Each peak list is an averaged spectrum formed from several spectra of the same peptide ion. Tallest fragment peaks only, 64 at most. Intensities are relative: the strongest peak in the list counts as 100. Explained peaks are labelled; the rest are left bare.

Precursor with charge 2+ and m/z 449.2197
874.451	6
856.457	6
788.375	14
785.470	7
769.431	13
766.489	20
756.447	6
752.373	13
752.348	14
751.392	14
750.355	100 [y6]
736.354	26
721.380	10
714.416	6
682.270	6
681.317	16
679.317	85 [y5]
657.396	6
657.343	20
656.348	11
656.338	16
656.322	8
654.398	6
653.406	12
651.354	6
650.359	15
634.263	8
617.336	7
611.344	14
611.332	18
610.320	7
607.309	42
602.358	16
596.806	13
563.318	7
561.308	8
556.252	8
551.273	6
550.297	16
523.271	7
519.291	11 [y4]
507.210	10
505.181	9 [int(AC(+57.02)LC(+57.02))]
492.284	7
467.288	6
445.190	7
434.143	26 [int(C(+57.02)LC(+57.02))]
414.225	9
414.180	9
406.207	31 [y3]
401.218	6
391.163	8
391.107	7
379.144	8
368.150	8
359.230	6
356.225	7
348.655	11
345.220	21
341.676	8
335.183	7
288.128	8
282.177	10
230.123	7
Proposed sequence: FAC(+57.02)LC(+57.02)VK
Probability correct: 99%
Competing matches: none close
Modified residues: carbamidomethylation on C3 and carbamidomethylation on C5 | Monoisotopic mass: 896.4248 Da | Share of listed intensity explained: 30% | Stretches of unproven order: C5-K7

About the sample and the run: Species of origin: Zea mays. Fragmentation | CID.